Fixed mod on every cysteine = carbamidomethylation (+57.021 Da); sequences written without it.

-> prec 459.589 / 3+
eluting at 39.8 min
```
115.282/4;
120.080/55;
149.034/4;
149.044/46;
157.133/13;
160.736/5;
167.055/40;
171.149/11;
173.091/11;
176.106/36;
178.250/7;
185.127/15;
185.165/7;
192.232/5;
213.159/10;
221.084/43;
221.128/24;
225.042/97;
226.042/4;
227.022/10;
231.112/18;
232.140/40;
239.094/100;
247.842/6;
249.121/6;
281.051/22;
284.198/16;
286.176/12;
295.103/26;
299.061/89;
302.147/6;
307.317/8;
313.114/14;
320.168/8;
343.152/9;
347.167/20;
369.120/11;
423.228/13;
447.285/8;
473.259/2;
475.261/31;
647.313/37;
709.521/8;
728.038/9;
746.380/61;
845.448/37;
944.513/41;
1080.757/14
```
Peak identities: 232.14 -> y2 +GR | 347.17 -> y3 +N[Deamidated] | 475.26 -> y4 +K | 647.31 -> y6 +GD | 746.38 -> y7 +V | 845.45 -> y8 +V | 423.23 -> y8^2 | 944.51 -> y9 +V | 249.12 -> b2 +FT | 231.11 -> b2-H2O | 302.15 -> b3-H2O | 221.13 -> a2 | 284.20 -> internal ALV | 286.18 -> internal TAL | 120.08 -> F immonium
Putative IDs: {"FTALVVVGDKN[Deamidated]GR": 0.99}
Modifications: deamidation on N11; Chemical formula: C61H101N17O19; Monoisotopic mass: 1375.7460 Da; Share of listed intensity explained: 37%; Backbone bonds with an ion: 8 of 12; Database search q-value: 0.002; From protein: Small ribosomal subunit protein uS5 (rpsE, P66578); Neutral mass: 1375.745 Da; Residues the ladder does not order: F1-T2, A3-L4, G8-D9, G12-R13

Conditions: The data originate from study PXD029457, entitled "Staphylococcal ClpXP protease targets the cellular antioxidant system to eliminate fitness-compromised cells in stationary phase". Species of origin: Staphylococcus aureus. Peptides were produced with trypsin as the protease. Spectra from Orbitrap Fusion Lumos.